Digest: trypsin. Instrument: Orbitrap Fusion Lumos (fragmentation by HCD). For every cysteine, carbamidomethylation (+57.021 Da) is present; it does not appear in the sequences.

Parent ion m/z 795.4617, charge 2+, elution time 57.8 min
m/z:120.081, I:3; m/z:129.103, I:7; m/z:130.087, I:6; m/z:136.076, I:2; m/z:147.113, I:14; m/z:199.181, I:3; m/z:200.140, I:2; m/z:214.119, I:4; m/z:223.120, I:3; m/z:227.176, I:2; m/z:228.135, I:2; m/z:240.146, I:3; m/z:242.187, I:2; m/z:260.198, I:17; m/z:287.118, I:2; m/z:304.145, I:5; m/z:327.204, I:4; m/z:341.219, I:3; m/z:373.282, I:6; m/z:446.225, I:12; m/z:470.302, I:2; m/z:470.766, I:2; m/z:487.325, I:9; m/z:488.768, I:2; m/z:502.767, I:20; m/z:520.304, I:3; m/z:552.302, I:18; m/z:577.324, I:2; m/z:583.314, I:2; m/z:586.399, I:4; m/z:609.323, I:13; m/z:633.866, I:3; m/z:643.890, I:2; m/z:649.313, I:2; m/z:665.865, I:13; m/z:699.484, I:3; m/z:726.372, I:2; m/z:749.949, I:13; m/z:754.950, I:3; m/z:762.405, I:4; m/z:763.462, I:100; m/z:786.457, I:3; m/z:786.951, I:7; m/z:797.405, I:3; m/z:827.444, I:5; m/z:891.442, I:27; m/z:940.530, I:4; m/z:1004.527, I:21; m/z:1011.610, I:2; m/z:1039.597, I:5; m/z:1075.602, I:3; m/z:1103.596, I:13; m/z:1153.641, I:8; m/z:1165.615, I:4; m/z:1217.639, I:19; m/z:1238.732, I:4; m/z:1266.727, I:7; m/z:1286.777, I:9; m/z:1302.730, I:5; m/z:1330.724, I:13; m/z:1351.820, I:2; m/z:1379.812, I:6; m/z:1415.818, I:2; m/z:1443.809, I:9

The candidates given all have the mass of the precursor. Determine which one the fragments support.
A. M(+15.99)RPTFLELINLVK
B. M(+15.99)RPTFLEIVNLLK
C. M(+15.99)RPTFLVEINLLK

B fits best. Matching b and y ions: 13 for A, 22 for B and 16 for C.

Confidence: high
Assigned peaks: 120.08 -> Imm-F | 129.10 -> y1-H2O+ | 130.09 -> y1-NH3+ | 147.11 -> y1+ | 199.18 -> LL-CO internal | 200.14 -> NL-CO internal | 214.12 -> VN internal | 227.18 -> LL internal | 228.14 -> NL internal | 240.15 -> b2-CH4SO+ | 242.19 -> y2-H2O+ | 260.20 -> y2+ | 287.12 -> b2-NH3+ | 304.15 -> b2+ | 327.20 -> IVN internal | 341.22 -> NLL internal | 373.28 -> y3+ | 446.23 -> b7++ | 470.30 -> y4-NH3+ | 487.33 -> y4+ | 502.77 -> b8++ | 552.30 -> b9++ | 586.40 -> y5+ | 609.32 -> b10++ | 643.89 -> y11++ | 649.31 -> b5+ | 665.87 -> b11++ | 699.48 -> y6+ | 762.41 -> b6+ | 763.46 -> precursor-CH4SO++ | 786.46 -> precursor-H2O++ | 786.95 -> precursor-NH3++ | 827.44 -> b7-CH4SO+ | 891.44 -> b7+ | 940.53 -> b8-CH4SO+ | 1004.53 -> b8+ | 1039.60 -> b9-CH4SO+ | 1075.60 -> a9+ | 1103.60 -> b9+ | 1153.64 -> b10-CH4SO+ | 1217.64 -> b10+ | 1266.73 -> b11-CH4SO+ | 1286.78 -> y11+ | 1302.73 -> a11+ | 1330.72 -> b11+ | 1379.81 -> b12-CH4SO+ | 1415.82 -> a12+ | 1443.81 -> b12+